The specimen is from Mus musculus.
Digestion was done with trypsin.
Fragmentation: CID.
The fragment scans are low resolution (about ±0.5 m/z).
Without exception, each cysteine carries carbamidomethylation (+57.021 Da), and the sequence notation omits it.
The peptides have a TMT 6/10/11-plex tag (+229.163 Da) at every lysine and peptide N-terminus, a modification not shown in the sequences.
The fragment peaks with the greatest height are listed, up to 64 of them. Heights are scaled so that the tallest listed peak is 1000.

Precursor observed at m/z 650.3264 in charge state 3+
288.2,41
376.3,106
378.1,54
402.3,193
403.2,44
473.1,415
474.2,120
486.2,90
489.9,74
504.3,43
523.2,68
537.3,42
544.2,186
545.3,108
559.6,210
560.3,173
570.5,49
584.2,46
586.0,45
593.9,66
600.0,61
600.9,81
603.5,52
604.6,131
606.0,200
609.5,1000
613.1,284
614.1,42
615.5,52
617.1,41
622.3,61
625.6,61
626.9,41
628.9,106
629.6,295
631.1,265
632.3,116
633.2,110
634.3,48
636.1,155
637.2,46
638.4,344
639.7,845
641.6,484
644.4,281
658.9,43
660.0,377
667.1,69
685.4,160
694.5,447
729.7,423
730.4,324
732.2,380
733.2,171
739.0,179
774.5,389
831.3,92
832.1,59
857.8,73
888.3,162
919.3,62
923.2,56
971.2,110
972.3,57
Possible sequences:
* DDPPAMDFVTSAANLR (confidence 0.99)
Modified residues: only the fixed ones | Molecular formula: C81[13C]4H134N21[15N]O28S | Theoretical neutral mass: 1947.9563 Da | Mass error: +0.5 ppm | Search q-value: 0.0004 | Protein: SUMO-activating enzyme subunit 2 (Uba2, Q9Z1F9) | Location: 345-360
Annotation: {"b9^2+": 609.5, "b11-18^2+": 694.5, "b12-18^2+": 729.7, "y4": 473.1, "b13^2+": 774.5, "y7": 732.2, "b10^2+": 660.0, "y11^2+ or y6-18": 613.1, "p-18^3+": 644.4, "y6": 631.1, "b8^2+": 559.6, "y3": 402.3, "y5": 544.2, "b12^2+": 739.0, "y7 isotope": 733.2, "b15^2+": 888.3, "y4 isotope": 474.2, "y6 isotope": 632.3, "b7": 971.2, "y8 or b14^2+": 831.3, "y9^2+": 489.9, "b7 isotope": 972.3, "y3 isotope": 403.2, "y2": 288.2}